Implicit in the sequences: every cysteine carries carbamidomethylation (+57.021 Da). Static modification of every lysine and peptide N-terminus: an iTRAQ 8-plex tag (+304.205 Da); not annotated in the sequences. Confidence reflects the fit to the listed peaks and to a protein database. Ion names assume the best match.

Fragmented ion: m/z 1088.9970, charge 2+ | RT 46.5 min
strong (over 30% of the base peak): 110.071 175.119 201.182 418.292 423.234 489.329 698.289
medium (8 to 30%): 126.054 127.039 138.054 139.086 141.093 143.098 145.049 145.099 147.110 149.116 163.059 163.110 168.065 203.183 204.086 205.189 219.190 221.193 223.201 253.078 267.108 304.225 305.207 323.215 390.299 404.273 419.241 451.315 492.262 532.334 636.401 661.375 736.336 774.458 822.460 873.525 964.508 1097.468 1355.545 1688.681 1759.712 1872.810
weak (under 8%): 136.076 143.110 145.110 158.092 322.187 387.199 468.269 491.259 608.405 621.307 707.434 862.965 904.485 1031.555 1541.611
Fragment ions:
y1-NH3+ 158.09
y1+ 175.12
y2+ 322.19
a1+ 390.30
b1+ 418.29
y3+ 423.23
b2+ 489.33
a3+ 608.41
b3+ 636.40
y5+ 698.29
b4+ 707.43
b5+ 822.46
y9+ 1097.47
y11+ 1355.55
y13+ 1541.61
y14+ 1688.68
y15+ 1759.71
Call: LAFADEEGNIDCDTFR, good, 90%
Modified residues: only the fixed ones | Calculated monoisotopic mass: 2176.0050 Da | Error: -11.7 ppm | Matched intensity: 36% | Bond coverage: 10 of 15 | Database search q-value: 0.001 | Protein match: Myosin regulatory light chain 2 (C7M84_013542, B7SNI3) | Protein positions: 110-125 | Neutral mass: 2175.979 Da

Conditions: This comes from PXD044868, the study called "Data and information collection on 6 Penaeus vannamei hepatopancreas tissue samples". Biological source: Penaeus vannamei. Conditions of this sample: material: hepatopancreas; treatment: white spot syndrome virus infection; time: 12 h post infection. The enzyme used for digestion was trypsin. The mass spectrometer used for acquisition was Q Exactive HF.